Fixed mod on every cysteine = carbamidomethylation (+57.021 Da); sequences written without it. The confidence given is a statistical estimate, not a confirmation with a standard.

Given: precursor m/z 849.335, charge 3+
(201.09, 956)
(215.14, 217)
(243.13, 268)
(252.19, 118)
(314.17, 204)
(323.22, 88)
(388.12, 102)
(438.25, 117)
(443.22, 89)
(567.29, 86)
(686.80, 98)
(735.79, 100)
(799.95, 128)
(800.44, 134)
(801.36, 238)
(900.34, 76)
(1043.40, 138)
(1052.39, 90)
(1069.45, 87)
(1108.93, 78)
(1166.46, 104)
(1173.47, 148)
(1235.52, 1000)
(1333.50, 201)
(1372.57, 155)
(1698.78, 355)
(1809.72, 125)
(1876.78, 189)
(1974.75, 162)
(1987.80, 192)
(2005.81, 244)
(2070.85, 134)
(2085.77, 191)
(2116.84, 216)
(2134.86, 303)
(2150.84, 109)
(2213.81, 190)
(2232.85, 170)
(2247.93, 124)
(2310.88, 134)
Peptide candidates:
  AELEEM[+15.9949]EEVHPS[+79.9663]DEEEEDATK[+4.0251]: 99%
Modified residues: oxidation on M6, phosphorylation on S12 and a SILAC label on K21
Elemental formula: C99H149[2H]4N24O50PS
Calculated monoisotopic mass: 2544.9877 Da
Explained intensity: 72%
Protein: Microtubule-associated protein 1A (MAP1A, P78559)
Organism: Homo sapiens
Peak assignments: [(201.09, "b2"), (215.14, "int(EL-CO)"), (243.13, "int(EL)"), (252.19, "y2"), (314.17, "b3"), (323.22, "y3"), (438.25, "y4"), (443.22, "b4"), (567.29, "y5"), (686.80, "y12-H3PO4 2+"), (735.79, "y12 2+"), (1043.40, "y17-H2O 2+"), (1052.39, "y17 2+"), (1069.45, "y9"), (1173.47, "y19 2+"), (1235.52, "y11-H3PO4"), (1333.50, "y11"), (1372.57, "y12-H3PO4"), (1809.72, "y15-H2O"), (1876.78, "y16-H3PO4"), (1974.75, "y16"), (2005.81, "y17-H3PO4"), (2085.77, "y17-H2O"), (2134.86, "y18-H3PO4"), (2232.85, "y18"), (2247.93, "y19-H3PO4")]

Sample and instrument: Sample origin: Homo sapiens. The peptides come from proteins digested with trypsin. The peptides were measured on Q Exactive HF-X. Charge deconvolution was applied to those fragments whose charge was readable.